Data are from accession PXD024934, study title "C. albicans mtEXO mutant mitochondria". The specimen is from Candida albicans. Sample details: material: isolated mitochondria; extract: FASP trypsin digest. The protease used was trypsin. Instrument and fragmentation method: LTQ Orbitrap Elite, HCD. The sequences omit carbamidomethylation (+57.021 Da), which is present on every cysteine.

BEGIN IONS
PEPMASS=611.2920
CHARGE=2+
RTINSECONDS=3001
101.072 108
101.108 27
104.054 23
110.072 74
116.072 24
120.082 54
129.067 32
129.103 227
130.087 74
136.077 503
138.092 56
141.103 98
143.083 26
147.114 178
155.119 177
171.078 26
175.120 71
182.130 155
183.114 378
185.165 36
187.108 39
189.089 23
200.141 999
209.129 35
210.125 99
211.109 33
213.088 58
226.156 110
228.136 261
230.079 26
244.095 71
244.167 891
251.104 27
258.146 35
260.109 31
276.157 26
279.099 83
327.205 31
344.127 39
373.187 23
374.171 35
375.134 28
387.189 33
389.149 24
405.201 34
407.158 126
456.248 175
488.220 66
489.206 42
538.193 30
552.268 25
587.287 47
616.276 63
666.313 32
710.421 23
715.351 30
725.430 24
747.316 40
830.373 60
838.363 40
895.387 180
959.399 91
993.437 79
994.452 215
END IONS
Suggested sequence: NIVGGDNFEEK, probability 0.99
PTMs: none | Matched intensity: 39% | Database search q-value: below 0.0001 | Neutral mass: 1220.569 Da | Residues the ladder does not order: N1-I2, G5-D6
Ion assignments:
101.108 imm K
120.082 imm F
129.103 y1-H2O+
130.087 y1-NH3+
147.114 y1+
200.141 a2+
210.125 b2-H2O+
211.109 b2-NH3+
228.136 b2+
230.079 internal GGD
258.146 y2-H2O+
276.157 y2+
327.205 b3+
387.189 y3-H2O+
405.201 y3+
552.268 y4+
666.313 y5+
838.363 y7+
895.387 y8+
994.452 y9+
Further peaks fit a co-eluting peptide: QVYDQMPDPK (2+, m/z 610.79): y2+ 244.167, y4+ 456.248, y5+ 587.287, y6+ 715.351, y7+ 830.373, y8+ 993.437